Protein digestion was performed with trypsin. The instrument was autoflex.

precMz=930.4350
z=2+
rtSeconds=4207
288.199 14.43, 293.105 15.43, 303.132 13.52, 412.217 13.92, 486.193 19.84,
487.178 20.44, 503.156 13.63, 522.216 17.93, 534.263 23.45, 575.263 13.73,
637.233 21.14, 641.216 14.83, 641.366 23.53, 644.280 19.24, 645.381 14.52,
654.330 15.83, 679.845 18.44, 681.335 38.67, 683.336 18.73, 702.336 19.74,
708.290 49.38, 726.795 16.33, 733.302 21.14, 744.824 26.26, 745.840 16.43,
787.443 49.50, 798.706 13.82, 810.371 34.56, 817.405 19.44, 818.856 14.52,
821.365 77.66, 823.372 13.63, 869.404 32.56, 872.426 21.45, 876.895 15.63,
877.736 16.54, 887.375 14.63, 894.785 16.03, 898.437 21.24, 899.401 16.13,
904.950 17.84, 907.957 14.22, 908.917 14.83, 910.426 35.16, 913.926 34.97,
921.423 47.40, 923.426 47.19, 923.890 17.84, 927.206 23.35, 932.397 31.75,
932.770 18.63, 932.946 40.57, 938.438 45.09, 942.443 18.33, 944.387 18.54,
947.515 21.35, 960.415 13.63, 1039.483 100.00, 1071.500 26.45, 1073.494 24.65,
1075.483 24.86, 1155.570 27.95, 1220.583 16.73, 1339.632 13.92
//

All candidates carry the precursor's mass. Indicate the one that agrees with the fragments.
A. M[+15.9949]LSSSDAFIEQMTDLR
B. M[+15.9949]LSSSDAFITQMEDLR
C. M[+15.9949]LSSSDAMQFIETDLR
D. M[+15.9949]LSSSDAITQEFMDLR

Option: D; peptide: M[+15.9949]LSSSDAITQEFMDLR. b and y ions with a match: 3 for A, 3 for B, 3 for C and 9 for D.

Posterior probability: 99%
Peak identities:
mz,ion
288.199,y2
534.263,y4
681.335,y5
810.371,y6
938.438,y7
1039.483,y8
522.216,b5
637.233,b6
708.290,b7
821.365,b8
644.280,b7-CH4SO
921.423,prec-H2O 2+